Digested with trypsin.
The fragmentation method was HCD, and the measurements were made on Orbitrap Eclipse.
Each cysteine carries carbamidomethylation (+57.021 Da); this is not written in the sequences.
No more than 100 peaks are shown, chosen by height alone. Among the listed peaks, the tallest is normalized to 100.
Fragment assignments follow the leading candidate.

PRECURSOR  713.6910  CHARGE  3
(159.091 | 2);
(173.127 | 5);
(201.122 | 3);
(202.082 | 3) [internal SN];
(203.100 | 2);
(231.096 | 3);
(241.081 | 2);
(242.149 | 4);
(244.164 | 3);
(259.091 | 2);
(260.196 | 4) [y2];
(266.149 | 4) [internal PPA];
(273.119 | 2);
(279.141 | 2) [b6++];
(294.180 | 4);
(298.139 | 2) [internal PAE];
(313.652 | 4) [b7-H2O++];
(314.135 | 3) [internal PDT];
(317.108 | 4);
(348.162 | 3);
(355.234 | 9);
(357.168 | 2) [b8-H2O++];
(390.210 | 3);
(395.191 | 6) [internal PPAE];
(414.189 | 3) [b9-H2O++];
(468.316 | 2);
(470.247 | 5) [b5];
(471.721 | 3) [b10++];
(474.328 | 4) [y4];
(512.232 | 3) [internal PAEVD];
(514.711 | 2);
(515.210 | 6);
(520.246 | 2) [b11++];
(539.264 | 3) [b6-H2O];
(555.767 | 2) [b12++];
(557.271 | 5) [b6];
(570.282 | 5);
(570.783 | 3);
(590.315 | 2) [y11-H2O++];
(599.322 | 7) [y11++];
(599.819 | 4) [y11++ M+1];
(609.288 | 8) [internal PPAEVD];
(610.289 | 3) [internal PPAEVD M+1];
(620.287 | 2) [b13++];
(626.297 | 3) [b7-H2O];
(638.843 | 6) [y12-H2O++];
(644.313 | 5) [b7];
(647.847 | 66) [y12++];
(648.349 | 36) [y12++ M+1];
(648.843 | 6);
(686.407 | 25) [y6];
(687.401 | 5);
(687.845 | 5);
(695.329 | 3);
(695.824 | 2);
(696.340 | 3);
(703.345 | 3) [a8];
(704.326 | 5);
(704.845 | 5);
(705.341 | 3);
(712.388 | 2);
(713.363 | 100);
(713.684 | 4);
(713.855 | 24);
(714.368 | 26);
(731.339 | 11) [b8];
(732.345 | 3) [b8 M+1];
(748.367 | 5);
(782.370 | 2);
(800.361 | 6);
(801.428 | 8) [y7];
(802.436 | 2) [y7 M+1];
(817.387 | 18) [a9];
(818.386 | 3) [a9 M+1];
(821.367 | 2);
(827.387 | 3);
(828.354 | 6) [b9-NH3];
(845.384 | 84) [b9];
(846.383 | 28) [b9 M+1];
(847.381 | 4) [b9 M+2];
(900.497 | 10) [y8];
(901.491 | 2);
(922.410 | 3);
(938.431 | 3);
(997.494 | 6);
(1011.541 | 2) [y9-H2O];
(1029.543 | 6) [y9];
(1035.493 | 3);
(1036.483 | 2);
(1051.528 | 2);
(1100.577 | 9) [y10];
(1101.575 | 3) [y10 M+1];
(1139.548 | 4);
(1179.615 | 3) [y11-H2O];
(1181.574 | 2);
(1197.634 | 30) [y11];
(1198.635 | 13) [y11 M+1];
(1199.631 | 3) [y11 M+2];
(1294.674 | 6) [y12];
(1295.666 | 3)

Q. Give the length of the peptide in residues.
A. 21 residues in total.

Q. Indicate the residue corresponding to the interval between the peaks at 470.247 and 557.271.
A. The residue matching the gap of 87.024 is serine (S), residue mass 87.032.

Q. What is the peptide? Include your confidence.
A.
1. RGNAASSSNPPAEVDPDTILK | 99%

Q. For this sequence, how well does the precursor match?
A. Since the calculated m/z is 713.6941, the error works out to -4.3 ppm.